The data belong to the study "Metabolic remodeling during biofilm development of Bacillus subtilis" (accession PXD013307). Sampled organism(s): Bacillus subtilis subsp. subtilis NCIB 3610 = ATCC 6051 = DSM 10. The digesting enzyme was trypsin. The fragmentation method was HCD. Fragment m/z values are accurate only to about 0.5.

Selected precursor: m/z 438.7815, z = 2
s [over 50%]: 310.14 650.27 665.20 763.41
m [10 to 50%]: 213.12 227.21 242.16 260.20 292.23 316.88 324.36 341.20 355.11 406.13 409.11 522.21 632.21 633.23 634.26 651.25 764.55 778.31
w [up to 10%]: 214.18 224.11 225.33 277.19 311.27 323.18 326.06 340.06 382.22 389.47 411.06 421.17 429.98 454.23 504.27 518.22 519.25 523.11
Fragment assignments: 227.21 (b2) | 310.14 (y2) | 326.06 (y5++) | 355.11 (b3) | 382.22 (y6++) | 409.11 (y3) | 504.27 (y4-H2O) | 522.21 (y4) | 523.11 (y4 13C) | 633.23 (y5-NH3) | 634.26 (y5-NH3 13C) | 650.27 (y5) | 651.25 (y5 13C) | 763.41 (y6) | 764.55 (y6 13C)
Match: LLQLVYK
Confidence in the match: 0.99
Other candidates: -
Chemical formula: C43H73N9O10; Monoisotopic mass: 875.5480 Da; Precursor mass error: +0.5 ppm; Explained intensity: 58%; Bonds covered: 5 of 6; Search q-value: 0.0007; Source protein: Transcriptional regulatory protein CssR (cssR, O32192); Position in protein: 116-122; Organism: Bacillus subtilis; Order not shown by the fragments: Y6-K7